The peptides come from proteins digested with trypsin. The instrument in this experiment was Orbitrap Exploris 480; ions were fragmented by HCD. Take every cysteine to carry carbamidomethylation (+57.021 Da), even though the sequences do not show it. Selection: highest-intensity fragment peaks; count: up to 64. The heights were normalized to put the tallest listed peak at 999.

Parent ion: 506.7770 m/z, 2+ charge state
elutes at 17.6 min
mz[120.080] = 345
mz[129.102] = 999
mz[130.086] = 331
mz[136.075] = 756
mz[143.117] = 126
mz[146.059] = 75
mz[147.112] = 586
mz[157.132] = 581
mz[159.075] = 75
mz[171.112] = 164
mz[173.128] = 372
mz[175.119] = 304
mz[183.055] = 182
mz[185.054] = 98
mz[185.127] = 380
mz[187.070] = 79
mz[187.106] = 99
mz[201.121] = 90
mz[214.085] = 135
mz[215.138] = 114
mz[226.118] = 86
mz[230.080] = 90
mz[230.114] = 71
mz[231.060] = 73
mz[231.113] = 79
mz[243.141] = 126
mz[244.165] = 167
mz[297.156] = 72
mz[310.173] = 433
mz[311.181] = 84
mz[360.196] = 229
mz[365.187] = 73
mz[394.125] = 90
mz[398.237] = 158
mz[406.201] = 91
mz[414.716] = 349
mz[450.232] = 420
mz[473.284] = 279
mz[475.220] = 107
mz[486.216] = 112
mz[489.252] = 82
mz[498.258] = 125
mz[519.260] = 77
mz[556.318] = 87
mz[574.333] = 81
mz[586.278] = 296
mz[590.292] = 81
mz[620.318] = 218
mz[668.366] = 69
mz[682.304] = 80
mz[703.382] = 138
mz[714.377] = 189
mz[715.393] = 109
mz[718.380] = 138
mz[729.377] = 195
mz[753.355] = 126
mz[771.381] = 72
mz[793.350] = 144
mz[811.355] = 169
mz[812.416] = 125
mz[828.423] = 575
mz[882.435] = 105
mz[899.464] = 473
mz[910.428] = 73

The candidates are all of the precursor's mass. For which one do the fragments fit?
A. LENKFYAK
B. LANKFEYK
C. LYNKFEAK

Which one? B, LANKFEYK.

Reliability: 0.99
Fragment annotation: 147.112 y1 +K; 310.173 y2 +Y; 586.278 y4 +FE; 714.377 y5 +K; 828.423 y6 +N; 414.716 y6++; 899.464 y7 +A; 450.232 y7++; 185.127 b2 +LA; 574.333 b5 +NKF; 703.382 b6 +E; 129.102 y1-H2O; 130.086 y1-NH3; 406.201 y6-NH3++; 882.435 y7-NH3; 556.318 b5-H2O; 157.132 a2; 498.258 precursor-NH3++; 120.080 immonium F; 136.075 immonium Y